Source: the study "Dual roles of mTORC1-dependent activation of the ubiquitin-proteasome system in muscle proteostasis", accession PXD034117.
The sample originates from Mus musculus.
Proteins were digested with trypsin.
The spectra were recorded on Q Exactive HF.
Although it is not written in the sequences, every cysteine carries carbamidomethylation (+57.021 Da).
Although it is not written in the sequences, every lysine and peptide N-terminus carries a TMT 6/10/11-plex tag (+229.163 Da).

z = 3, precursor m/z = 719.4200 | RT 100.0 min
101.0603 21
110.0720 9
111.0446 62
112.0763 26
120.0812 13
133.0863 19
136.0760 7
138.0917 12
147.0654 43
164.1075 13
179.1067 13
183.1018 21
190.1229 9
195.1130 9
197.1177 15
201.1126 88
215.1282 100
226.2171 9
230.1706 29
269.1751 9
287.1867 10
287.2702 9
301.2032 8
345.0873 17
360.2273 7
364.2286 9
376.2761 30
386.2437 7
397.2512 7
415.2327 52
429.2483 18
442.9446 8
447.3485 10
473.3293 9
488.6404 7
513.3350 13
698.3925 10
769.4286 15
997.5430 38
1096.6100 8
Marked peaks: y1 +K (376.2761); y2 +H (513.3350); b4 (698.3925); b5 +A (769.4286); b7 +LD (997.5430); b8 +V (1096.6100); immonium H (110.0720); immonium F (120.0812); intact tag (230.1706)
Sequences that fit:
- PLEEALDVIVSTFHK 90%
Chemical formula: C94[13C]8H164N20[15N]2O28
Theoretical neutral mass: 2155.2295 Da
Error: +4.0 ppm
Share of listed intensity explained: 20%
Backbone bonds with an ion: 6 of 14
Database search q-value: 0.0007
From protein: Protein S100-A4 (S100a4, P07091)
Protein positions: 4-18
Organism: Mus musculus
Neutral mass: 2155.238 Da